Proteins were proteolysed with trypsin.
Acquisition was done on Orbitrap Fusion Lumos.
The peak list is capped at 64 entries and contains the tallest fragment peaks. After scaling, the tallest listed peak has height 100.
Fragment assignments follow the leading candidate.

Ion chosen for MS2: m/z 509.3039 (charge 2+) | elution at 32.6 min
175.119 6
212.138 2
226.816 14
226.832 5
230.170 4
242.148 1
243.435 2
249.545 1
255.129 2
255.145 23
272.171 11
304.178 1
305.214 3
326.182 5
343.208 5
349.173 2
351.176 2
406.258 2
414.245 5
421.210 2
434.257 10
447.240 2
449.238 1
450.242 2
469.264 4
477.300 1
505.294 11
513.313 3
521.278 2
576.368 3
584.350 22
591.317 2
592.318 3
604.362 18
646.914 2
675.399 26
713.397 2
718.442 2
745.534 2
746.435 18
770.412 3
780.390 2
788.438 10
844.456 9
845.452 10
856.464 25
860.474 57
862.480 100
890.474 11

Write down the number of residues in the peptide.
7 residues.

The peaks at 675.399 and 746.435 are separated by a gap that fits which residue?
Between the peaks lies a gap of 71.036, matching alanine (A), for which the residue mass is 71.037.

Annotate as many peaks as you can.
y1+ (175.119), y2+ (272.171), y3+ (343.208), y4+ (414.245), y5+ (513.313), y6+ (584.350), b1+ (434.257), b2+ (505.294), b3+ (604.362), b4+ (675.399), b5+ (746.435), y2-NH3+ (255.145), y3-NH3+ (326.182), a1+ (406.258), a2+ (477.300), a3+ (576.368), a5+ (718.442), int. AVA (242.148), intact tag (305.214)

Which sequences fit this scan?
(tmtpro)-EAVAAPR 99%

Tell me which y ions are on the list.
y1, y2, y3, y4, y5 and y6.

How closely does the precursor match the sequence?
The calculated m/z comes out at 509.3042, for an error of -0.7 ppm.

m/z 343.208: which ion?
The m/z 343.208 peak is y3+, meaning the last 3 residues (APR), charge 1+.

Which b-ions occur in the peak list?
b1, b2, b3, b4 and b5.